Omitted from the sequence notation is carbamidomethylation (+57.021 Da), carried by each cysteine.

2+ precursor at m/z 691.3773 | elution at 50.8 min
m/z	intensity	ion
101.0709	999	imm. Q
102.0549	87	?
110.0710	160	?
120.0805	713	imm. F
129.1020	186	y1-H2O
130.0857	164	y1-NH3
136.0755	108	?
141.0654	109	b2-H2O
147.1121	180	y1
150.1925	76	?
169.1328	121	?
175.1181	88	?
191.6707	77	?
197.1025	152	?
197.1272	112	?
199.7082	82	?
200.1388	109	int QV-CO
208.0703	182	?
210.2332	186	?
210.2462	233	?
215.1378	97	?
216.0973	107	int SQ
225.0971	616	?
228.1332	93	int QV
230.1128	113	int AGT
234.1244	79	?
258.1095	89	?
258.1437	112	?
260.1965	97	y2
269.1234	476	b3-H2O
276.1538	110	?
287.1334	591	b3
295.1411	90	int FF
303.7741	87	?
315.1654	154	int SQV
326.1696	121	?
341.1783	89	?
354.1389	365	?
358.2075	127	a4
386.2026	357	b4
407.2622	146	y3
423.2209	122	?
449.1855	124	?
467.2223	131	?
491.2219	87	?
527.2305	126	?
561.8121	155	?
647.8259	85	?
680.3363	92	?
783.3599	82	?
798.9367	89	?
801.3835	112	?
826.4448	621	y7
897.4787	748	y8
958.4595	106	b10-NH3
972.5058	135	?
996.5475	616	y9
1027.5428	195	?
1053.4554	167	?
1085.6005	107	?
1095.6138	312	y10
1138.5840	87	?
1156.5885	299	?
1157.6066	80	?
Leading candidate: ASQVVAGTNFFIK, probability 99%
Modified residues: none; Elemental formula: C64H100N16O18; Calculated monoisotopic mass: 1380.7402 Da; Precursor mass error: -0.1 ppm; Intensity explained: 56%; Bonds covered: 7 of 12; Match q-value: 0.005; Observed mass: 1380.740 Da; Peptide ends: one end was not made by the enzyme; Residues whose order the peaks leave open: A1-Q3, G7-F10

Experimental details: Sample from Actinia fragacea. The sample: extract: SDT buffer protein extract, trypsin digest. Digestion enzyme: trypsin. MS instrument: Q Exactive HF | fragmentation: HCD.